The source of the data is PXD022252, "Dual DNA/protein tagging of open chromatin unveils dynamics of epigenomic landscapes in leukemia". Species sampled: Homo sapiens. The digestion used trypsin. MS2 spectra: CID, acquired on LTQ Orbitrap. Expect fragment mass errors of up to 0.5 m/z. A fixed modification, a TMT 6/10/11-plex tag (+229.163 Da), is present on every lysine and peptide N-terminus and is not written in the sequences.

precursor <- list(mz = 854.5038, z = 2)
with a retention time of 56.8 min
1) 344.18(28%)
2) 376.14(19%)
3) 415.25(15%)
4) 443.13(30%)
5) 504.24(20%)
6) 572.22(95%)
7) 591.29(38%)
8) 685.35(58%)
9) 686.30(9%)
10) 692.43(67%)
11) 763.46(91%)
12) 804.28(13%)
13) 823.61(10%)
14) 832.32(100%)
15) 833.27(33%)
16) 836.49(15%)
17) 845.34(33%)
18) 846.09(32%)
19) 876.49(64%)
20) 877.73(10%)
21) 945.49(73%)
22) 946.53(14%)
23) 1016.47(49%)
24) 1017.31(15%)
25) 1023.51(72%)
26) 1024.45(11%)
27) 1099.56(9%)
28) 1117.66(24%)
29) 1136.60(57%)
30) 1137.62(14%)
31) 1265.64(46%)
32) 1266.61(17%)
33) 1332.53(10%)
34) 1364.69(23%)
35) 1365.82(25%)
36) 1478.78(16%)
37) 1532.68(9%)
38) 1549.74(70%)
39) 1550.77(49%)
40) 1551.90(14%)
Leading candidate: NVELFIATSQK (very strong)
PTMs: only the fixed ones | Molecular formula: C72[13C]8H132N16[15N]2O22 | Monoisotopic mass: 1706.9973 Da | Intensity explained: 81% | Bond coverage: 10 of 10 | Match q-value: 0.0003 | Protein match: Condensin-2 complex subunit H2 (NCAPH2, Q6IBW4) | Protein positions: 474-484 | Species: Homo sapiens | Measured neutral mass: 1706.993 Da
What each peak is: y_1 +K (376.14) | y_2 +Q (504.24) | y_3 +S (591.29) | y_4 +T (692.43) | y_5 +A (763.46) | y_6 +I (876.49) | y_7 +F (1023.51) | y_8 +L (1136.60) | y_9 +E (1265.64) | y_10 +V (1364.69) | b_1 +N (344.18) | b_2 +V (443.13) | b_3 +E (572.22) | b_4 +L (685.35) | b_5 +F (832.32) | b_6 +I (945.49) | b_7 +A (1016.47) | b_8 +T (1117.66) | b_10 +SQ (1332.53) | b_8-18 (1099.56) | a_2 (415.25) | precursor-18(2+) (845.34) | b_4 13C (686.30) | b_5 13C (833.27) | b_6 13C (946.53) | b_7 13C (1017.31) | y_7 13C (1024.45) | y_8 13C (1137.62) | y_9 13C (1266.61)